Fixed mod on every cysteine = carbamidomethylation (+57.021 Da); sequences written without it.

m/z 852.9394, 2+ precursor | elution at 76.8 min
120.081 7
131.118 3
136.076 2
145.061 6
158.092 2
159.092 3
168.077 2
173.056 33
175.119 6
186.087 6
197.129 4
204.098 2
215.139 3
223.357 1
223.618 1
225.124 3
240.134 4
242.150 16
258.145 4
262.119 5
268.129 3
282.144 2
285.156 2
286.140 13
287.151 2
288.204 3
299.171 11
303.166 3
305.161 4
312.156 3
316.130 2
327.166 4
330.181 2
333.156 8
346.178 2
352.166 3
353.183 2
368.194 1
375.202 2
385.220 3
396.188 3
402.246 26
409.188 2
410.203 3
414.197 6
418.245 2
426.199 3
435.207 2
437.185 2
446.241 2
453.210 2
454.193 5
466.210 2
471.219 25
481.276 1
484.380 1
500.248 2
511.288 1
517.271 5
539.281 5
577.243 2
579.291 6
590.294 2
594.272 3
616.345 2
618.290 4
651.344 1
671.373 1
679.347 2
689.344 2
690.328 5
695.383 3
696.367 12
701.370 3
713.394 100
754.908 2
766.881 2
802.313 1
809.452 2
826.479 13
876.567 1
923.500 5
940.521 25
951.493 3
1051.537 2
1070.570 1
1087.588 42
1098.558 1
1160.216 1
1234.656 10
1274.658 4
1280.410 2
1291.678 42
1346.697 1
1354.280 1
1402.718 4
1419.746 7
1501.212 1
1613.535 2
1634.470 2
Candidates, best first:
1. (+43.01)-EIQGFFNIPVDNLR	secure, 99%
Modifications: carbamylation on the N-terminus
Formula: C77H117N21O23
Calculated monoisotopic mass: 1703.8631 Da
Mass error: +0.7 ppm
Explained intensity: 82%
Bonds covered: 13 of 13
Protein match: Phosphoribosyl pyrophosphate synthase-associated protein 2 (PRPSAP2, O60256)
Protein positions: 151-164
Species: Homo sapiens
Neutral mass: 1703.864 Da
Stretches of unproven order: none
Fragment annotation:
F immonium: 120.081
a1: 145.061
y1-NH3: 158.092
b1: 173.056
y1: 175.119
internal QG: 186.087
internal PV: 197.129
internal IQ: 242.150
a2: 258.145
internal FN: 262.119
b2-H2O: 268.129
b2: 286.140
y2: 288.204
internal IQG: 299.171
internal PVD: 312.156
internal QGF: 333.156
internal GFF: 352.166
internal FNI: 375.202
y3-NH3: 385.220
b3-H2O: 396.188
y3: 402.246
internal FFN: 409.188
b3: 414.197
internal PVDN: 426.199
internal IQGF: 446.241
b4-H2O: 453.210
b4-NH3: 454.193
internal GFFN: 466.210
b4: 471.219
y4-NH3: 500.248
y4: 517.271
internal PVDNL: 539.281
a5: 590.294
y5: 616.345
b5: 618.290
y6-H2O: 695.383
y6-NH3: 696.367
y12-H2O^2: 701.370
y6: 713.394
y7-NH3: 809.452
y7: 826.479
y8-NH3: 923.500
y8: 940.521
y9-NH3: 1070.570
y9: 1087.588
y10: 1234.656
y11-NH3: 1274.658
y11: 1291.678
y12-NH3: 1402.718
y12: 1419.746

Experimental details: The analysed material came from Homo sapiens. Recorded for this sample: clinical group: histologically normal; time: adult; material: CD4+ T cells; extract: basic reversed-phase peptide fractionation; method: basic reversed-phase fractionation, LTQ Orbitrap Elite; fraction: 13. The protease used was trypsin. MS/MS fragmentation: HCD.